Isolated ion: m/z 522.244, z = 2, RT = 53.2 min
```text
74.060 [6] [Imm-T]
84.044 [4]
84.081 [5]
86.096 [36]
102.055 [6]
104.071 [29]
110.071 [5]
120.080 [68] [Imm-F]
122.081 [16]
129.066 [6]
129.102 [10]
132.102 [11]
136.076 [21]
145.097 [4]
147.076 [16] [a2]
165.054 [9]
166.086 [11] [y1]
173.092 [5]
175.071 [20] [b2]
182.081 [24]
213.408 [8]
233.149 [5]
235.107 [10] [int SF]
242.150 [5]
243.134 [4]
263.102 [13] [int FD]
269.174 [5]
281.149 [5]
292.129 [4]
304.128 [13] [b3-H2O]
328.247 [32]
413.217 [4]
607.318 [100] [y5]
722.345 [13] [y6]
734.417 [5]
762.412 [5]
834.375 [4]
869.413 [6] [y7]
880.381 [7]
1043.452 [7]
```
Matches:
1. SSFDPSRTF [0.99]
Modifications: none | Intensity explained: 49% | Cleavages seen: 4 of 8 | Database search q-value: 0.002 | Measured neutral mass: 1042.473 Da | Order not shown by the fragments: P5-T8

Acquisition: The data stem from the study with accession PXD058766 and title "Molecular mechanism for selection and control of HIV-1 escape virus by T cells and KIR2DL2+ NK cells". Organisms in this study: Homo sapiens and Human immunodeficiency virus 1. The sample: strain: CD4.221-C*12:02; material: B lymphoblastoid cells; treatment: HIV-1 NL4-3 infection; genotype: virus wild type; time: 3 days post infection; extract: HLA class I peptides (W6/32 immunoprecipitation); fraction: even fraction pool. No protease was added before measurement. For these measurements the instrument was Q Exactive HF.